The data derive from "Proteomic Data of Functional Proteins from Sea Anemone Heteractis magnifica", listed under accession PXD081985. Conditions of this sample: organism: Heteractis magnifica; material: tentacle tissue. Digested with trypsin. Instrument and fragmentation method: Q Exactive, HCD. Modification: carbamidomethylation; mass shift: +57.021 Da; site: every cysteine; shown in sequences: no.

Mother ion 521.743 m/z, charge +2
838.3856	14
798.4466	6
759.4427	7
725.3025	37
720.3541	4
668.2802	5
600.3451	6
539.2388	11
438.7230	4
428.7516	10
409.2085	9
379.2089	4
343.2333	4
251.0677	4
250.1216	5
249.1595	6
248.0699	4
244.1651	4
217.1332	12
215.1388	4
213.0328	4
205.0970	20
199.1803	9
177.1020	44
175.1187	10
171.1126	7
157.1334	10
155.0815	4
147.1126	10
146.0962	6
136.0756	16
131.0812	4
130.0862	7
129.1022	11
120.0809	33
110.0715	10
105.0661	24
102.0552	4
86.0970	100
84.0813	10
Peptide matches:
1. GFLGECGFR (confidence 99%)
Mods: only the fixed ones
Elemental formula: C46H67N13O13S
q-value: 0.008
Order not fixed by the main ion series: G1-F2, G7-F8
Assigned peaks:
y1 175.1187
y3 379.2089
y4 539.2388
y5 668.2802
y6 725.3025
y7 838.3856
b2 205.0970
a2 177.1020
LG internal 171.1126
immonium L/I 86.0970
immonium E 102.0552
immonium F 120.0809